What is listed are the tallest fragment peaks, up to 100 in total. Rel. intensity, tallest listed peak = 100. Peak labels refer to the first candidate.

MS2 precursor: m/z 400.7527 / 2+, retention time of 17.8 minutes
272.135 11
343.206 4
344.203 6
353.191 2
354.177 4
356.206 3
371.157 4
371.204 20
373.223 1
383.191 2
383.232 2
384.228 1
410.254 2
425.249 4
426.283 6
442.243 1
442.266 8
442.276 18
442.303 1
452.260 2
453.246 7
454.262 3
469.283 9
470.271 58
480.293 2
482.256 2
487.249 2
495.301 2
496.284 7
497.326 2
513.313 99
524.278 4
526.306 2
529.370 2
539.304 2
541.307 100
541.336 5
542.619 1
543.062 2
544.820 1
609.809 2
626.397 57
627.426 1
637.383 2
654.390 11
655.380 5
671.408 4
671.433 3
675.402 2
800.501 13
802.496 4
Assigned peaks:
b2 272.135
a3 343.206
b3-H2O 353.191
b3-NH3 354.177
b3 371.204
a4 442.276
b4-H2O 452.260
b4-NH3 453.246
b4 470.271
a5 513.313
b5-NH3 524.278
y5 529.370
b5 541.307
a6 626.397
b6 654.390
precursor 800.501
Possible identities:
1) RDVVAIK	95%
Elemental formula: C35H65N11O10
Calculated mass: 799.4916 Da
Bonds covered: 5 of 6
From protein: Beta-barrel assembly machine (BAM) protein BamE (bamE, A0A0H3C826)
Species: Caulobacter vibrioides
Precursor neutral mass: 799.491 Da
Order taken from the database: R1-D2

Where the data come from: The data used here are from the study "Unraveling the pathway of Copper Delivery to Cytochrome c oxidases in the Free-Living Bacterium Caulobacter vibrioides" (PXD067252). The sample was taken from Caulobacter vibrioides NA1000. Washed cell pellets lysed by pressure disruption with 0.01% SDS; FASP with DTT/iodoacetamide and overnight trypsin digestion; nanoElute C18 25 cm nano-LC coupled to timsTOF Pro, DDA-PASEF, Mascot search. Sample conditions: strain: NA1000; material: whole cells. Peptides were generated by digestion with trypsin. The experiment used timsTOF Pro as its mass spectrometer.